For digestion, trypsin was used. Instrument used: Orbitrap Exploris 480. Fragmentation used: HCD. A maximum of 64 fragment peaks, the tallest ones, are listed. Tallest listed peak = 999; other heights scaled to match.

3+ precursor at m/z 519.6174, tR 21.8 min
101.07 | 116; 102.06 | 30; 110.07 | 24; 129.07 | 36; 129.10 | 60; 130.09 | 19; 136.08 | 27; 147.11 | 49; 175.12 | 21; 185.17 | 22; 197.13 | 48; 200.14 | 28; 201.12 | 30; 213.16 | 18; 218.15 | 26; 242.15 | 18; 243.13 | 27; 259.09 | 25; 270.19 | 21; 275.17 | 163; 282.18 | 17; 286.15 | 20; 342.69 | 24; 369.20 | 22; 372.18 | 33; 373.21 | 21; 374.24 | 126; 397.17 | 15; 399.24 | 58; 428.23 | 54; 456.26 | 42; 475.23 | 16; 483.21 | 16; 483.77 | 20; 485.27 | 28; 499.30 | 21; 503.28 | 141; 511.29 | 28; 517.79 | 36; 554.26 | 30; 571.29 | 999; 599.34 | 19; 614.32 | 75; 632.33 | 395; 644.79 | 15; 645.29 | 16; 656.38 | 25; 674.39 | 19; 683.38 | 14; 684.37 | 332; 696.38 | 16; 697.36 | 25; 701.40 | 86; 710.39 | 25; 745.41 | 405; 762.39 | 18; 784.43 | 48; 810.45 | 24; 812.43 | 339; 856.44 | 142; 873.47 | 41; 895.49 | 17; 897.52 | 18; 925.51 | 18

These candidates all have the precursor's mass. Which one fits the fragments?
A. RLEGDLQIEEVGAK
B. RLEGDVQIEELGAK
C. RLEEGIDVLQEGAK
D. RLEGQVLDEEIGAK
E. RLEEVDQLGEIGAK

Best fit: A

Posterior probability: 99%
Fragment assignments:
147.11 → y(1) +K
218.15 → y(2) +A
275.17 → y(3) +G
374.24 → y(4) +V
503.28 → y(5) +E
632.33 → y(6) +E
745.41 → y(7) +I
373.21 → y(7)^2
873.47 → y(8) +Q
270.19 → b(2) +RL
399.24 → b(3) +E
456.26 → b(4) +G
571.29 → b(5) +D
286.15 → b(5)^2
684.37 → b(6) +L
342.69 → b(6)^2
812.43 → b(7) +Q
925.51 → b(8) +I
129.10 → y(1)-H2O
130.09 → y(1)-NH3
200.14 → y(2)-H2O
201.12 → y(2)-NH3
485.27 → y(5)-H2O
614.32 → y(6)-H2O
856.44 → y(8)-NH3
428.23 → y(8)-H2O^2
554.26 → b(5)-NH3
656.38 → a(6)
784.43 → a(7)
897.52 → a(8)
129.07 → int(GA)
242.15 → int(LQ)
243.13 → int(LE)
259.09 → int(EE)
372.18 → int(IEE)
101.07 → imm Q
102.06 → imm E